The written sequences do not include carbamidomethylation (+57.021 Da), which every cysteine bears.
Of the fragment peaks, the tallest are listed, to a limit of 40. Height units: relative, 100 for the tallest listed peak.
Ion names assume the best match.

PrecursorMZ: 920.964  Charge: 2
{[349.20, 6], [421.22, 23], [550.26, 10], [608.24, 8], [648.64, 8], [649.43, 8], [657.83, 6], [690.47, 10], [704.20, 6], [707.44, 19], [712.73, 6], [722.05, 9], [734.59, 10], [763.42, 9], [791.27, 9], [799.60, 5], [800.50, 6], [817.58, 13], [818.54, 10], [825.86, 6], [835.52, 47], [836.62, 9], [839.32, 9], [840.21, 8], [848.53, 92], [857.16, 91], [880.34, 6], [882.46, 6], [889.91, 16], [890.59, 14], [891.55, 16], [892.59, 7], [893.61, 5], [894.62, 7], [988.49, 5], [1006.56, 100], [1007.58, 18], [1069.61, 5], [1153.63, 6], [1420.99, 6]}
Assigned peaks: b4 at 421.22 | b5 at 550.26 | b6 at 649.43 | b13²⁺ at 734.59 | b7 at 763.42 | y7-H2O at 817.58 | y7 at 835.52 | y7 iso1 at 836.62 | b8 at 891.55 | b9-H2O at 988.49 | b9 at 1006.56 | b9 iso1 at 1007.58 | b10 at 1153.63
Leading candidate: GLIDEVNQDFTGRINK with a sodium ion in place of a proton (+21.982 Da) (unlocalised)
Certainty: 90%

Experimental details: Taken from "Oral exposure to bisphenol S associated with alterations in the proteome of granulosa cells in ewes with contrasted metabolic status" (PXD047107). The sample analysed here came from Ovis aries. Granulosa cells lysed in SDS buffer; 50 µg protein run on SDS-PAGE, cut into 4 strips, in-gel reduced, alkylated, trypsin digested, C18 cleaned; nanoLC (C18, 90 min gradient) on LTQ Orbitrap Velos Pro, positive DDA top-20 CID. Sample details: strain: Ile-de-France; material: granulosa cells from preovulatory follicles; fraction: gel band 1. Protein cleavage by trypsin. Instrument = LTQ Orbitrap Velos. MS2 resolution: low (0.5 m/z tolerance).